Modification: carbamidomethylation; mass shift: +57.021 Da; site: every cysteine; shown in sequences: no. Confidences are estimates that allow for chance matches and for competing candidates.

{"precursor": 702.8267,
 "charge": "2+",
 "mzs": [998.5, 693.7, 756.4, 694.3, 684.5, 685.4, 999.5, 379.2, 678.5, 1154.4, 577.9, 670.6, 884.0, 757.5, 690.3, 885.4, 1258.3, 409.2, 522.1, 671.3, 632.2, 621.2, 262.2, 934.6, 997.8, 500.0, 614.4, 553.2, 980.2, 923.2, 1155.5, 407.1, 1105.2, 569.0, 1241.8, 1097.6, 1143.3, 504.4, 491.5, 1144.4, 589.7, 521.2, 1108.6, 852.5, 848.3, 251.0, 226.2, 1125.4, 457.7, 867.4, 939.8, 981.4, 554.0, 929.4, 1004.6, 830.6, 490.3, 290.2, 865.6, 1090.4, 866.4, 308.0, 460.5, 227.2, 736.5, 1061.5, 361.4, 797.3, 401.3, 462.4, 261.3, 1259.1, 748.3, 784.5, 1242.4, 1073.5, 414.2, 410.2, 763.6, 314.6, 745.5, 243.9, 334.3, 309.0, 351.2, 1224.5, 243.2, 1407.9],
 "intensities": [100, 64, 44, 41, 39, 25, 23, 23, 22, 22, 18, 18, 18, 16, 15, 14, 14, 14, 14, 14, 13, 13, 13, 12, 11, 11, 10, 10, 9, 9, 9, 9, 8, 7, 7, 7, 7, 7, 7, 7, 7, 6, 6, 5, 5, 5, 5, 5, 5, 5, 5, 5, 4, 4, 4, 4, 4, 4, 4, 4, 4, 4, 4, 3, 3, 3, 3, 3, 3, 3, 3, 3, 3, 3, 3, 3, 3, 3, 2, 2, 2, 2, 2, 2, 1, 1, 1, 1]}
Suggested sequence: YSGVNQSM[Oxidation]LFDK (near certain)
Mods: oxidation on M8; Molecular formula: C61H93N15O21S; Precursor error: -0.2 ppm; Intensity explained: 51%; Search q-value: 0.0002; From protein: ATPase family AAA domain-containing protein 2 (ATAD2, Q6PL18); Neutral mass: 1403.639 Da
Fragment matches: 251.0: b2, 262.2: y2, 290.2: b3-H2O, 308.0: b3, 379.2: a4, 407.1: b4, 409.2: y3, 410.2: y3 isotope, 500.0: y8++, 521.2: b5, 522.1: y4, 577.9: y10++, 621.2: y11++ or a6, 632.2: b6-NH3, 693.7: prec-H2O++, 736.5: b7, 756.4: y6, 757.5: y6 isotope, 867.4: y7-NH3, 998.5: y8, 999.5: y8 isotope, 1097.6: y9, 1125.4: b10-H2O, 1143.3: b10, 1154.4: y10, 1155.5: y10 isotope, 1224.5: y11-NH3, 1258.3: b11

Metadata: Sample organism: Homo sapiens. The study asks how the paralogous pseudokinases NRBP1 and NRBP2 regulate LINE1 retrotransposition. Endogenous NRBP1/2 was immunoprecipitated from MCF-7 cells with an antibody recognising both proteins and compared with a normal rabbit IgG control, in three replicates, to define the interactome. Recorded for this sample: strain: MCF-7; material: cells; extract: immunoprecipitate, in-gel trypsin digest. Protease: trypsin. Fragment m/z values are accurate only to about 0.5.